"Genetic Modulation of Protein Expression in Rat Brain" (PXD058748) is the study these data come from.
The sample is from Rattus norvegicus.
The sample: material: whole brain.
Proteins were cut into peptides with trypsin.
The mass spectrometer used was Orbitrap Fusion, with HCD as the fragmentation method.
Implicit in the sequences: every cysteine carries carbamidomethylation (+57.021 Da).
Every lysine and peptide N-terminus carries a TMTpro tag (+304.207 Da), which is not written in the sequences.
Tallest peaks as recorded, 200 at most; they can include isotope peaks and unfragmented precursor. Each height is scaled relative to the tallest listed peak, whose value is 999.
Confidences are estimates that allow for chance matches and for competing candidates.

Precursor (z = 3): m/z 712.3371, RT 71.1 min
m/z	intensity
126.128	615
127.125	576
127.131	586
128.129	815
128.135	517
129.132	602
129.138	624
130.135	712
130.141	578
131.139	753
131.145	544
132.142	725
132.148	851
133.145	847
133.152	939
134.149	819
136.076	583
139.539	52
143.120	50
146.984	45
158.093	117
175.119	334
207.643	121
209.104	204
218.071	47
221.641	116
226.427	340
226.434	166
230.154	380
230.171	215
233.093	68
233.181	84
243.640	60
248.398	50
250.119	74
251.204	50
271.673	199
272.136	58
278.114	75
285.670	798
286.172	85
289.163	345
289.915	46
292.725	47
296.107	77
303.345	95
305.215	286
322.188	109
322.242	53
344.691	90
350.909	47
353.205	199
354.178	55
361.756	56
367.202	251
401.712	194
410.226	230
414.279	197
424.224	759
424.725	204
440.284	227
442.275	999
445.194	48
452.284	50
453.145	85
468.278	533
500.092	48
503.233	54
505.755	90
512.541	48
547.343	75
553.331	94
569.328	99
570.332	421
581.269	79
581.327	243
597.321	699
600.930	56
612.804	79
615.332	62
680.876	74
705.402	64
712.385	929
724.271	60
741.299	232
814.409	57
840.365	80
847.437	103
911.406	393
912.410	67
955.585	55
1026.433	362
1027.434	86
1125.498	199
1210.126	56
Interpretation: HQYNYVDAVCYENR
Confidence: 0.99
PTMs: only the fixed ones
Chemical formula: C87[13C]7H136N24[15N]2O29S
Calculated mass: 2133.9863 Da
Share of listed intensity explained: 73%
Bond coverage: 12 of 13
From protein: Volume-regulated anion channel subunit LRRC8A (Lrrc8a, Q4V8I7)
Organism: Rattus norvegicus
What each peak is: tag reporter at 126.128; tag reporter at 127.125; tag reporter at 127.131; tag reporter at 128.129; tag reporter at 128.135; tag reporter at 129.132; tag reporter at 129.138; tag reporter at 130.135; tag reporter at 130.141; tag reporter at 131.139; tag reporter at 131.145; tag reporter at 132.142; tag reporter at 132.148; tag reporter at 133.145; tag reporter at 133.152; tag reporter at 134.149; imm. Y at 136.076; y1-NH3 at 158.093; y1 at 175.119; b1^2 at 221.641; YN-CO internal at 250.119; y2-NH3 at 272.136; YN internal at 278.114; b2^2 at 285.670; b2^2 isotope at 286.172; y2 at 289.163; intact tag at 305.215; b3^2 at 367.202; a1 at 414.279; b4^2 at 424.224; b4^2 isotope at 424.725; b1 at 442.275; CYE internal at 453.145; b5^2 at 505.755; b2 at 570.332; y4 at 581.269; b7^2 at 612.804; a3 at 705.402; y5-NH3 at 724.271; y5 at 741.299; y6 at 840.365; b4 at 847.437; y7 at 911.406; y7 isotope at 912.410; y8 at 1026.433; y8 isotope at 1027.434; y9 at 1125.498